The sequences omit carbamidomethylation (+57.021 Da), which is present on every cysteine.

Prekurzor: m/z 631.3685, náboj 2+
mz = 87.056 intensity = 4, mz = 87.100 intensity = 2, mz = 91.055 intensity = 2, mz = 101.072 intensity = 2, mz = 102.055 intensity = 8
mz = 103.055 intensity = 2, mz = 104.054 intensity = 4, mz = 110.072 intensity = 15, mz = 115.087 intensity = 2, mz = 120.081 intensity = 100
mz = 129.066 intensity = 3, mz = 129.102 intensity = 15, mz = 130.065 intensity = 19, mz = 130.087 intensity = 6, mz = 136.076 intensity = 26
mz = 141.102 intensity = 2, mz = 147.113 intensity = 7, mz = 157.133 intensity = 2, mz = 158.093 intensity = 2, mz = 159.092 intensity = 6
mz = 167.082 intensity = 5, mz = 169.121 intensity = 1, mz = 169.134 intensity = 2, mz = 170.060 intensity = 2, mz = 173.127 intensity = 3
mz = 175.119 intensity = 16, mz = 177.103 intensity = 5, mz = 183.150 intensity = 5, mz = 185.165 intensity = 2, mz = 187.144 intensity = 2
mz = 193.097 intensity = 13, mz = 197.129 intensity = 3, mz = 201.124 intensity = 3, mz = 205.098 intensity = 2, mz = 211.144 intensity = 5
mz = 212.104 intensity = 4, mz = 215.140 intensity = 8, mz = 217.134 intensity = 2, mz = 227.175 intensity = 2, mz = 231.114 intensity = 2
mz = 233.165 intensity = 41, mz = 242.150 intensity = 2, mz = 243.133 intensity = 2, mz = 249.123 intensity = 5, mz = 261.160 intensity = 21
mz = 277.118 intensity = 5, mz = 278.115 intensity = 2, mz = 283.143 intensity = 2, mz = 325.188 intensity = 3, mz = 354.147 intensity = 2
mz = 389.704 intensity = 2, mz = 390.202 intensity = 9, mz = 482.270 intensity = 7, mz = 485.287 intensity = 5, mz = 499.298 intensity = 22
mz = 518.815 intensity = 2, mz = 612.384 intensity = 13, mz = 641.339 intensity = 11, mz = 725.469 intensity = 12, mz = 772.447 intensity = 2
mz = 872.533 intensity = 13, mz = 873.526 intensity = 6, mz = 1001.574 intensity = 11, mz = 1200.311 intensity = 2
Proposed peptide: FLEFLLPNIR (0.99)
Modified residues: none
Elemental formula: C62H96N14O14
Precursor error: -0.5 ppm
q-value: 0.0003
Source protein: Enoyl reductase (ER) domain-containing protein (LOC100809668, C6TIQ5)
Residues: 294-303
Taxon: Glycine max
Fragment ions: [(87.056, "immonium N"), (102.055, "immonium E"), (120.081, "immonium F"), (158.093, "y1-NH3"), (175.119, "y1"), (183.150, "LP-CO internal"), (211.144, "LP internal"), (212.104, "PN internal"), (215.140, "LE-CO internal"), (227.175, "LL internal"), (233.165, "a2"), (243.133, "LE internal"), (249.123, "EF-CO internal"), (261.160, "b2"), (277.118, "EF internal"), (325.188, "LPN internal"), (390.202, "b3"), (482.270, "y4-NH3"), (499.298, "y4"), (612.384, "y5"), (725.469, "y6"), (872.533, "y7"), (1001.574, "y8")]

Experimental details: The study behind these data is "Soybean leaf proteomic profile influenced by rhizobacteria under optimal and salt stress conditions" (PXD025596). Sampled organism(s): Glycine max. Digestion protease: trypsin. Mass spectrometer: Q Exactive HF.